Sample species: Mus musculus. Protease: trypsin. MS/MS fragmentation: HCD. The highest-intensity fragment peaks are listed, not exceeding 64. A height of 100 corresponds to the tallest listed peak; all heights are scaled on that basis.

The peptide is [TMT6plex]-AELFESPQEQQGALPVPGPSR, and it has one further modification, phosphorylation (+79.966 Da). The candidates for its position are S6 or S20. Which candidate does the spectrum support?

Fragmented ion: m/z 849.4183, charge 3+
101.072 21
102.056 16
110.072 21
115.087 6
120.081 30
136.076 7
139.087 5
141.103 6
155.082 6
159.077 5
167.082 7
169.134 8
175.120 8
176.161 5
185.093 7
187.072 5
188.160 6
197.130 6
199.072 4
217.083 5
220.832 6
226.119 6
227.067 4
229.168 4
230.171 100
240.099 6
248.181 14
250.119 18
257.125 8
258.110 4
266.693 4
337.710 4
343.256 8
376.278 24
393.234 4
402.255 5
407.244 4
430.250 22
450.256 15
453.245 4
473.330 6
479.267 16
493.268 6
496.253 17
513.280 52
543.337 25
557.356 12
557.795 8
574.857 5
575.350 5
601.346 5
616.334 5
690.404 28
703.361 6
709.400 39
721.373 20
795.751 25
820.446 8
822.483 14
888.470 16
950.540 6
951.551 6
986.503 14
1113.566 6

y(5) at 513.280, y(7) at 709.400 and y(8) at 822.483: consistent with S6, not with S20. The site turns out to be S6: [TMT6plex]-AELFES[Phospho]PQEQQGALPVPGPSR.

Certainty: 90%
Peak labels:
- 230.17: intact tag
- 513.28: y(5)
- 709.40: y(7)
- 120.08: immonium F
- 690.40: b(4)
- 543.34: b(3)
- 430.25: b(2)
- 101.07: immonium Q
- 496.25: y(5)-NH3
- 888.47: b(6)-H3PO4
- 102.06: immonium E
- 822.48: y(8)
- 175.12: y(1)
- 257.13: int QGA
- 951.55: y(10) isotope
- 950.54: y(10)
- 402.26: a(2)